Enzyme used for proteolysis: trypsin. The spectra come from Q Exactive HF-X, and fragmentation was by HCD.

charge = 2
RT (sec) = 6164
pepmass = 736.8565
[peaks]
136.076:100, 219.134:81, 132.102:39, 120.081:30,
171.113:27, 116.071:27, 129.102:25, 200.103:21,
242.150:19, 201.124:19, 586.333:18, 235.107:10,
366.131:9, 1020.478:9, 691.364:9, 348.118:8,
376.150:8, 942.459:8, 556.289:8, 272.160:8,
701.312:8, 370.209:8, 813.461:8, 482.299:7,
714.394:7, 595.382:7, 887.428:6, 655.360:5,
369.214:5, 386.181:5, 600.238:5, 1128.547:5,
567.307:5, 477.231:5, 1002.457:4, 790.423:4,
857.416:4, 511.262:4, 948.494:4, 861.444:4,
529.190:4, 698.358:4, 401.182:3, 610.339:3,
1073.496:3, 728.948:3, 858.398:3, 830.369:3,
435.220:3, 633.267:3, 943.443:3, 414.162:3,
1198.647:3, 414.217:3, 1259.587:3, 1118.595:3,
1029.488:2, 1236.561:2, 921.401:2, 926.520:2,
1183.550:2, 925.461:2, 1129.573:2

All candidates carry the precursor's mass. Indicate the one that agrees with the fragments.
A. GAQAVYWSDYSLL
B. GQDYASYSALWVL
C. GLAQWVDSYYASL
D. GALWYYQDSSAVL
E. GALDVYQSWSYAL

(C)
Matching b and y ions: 1 for A, 1 for B, 10 for C, 2 for D and 3 for E.

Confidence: 0.99
What each peak is: y1 = 132.102, Y immonium = 136.076, b2 = 171.113, AQ internal = 200.103, y2-H2O = 201.124, y2 = 219.134, YA internal = 235.107, b3 = 242.150, y3-H2O = 272.160, DSY-H2O internal = 348.118, DSY internal = 366.131, b4 = 370.209, AQW internal = 386.181, WVD internal = 401.182, QWV internal = 414.217, y4-H2O = 435.220, DSYY internal = 529.190, b5 = 556.289, b6 = 655.360, b8 = 857.416, b9 = 1020.478, b10 = 1183.550, b11-H2O = 1236.561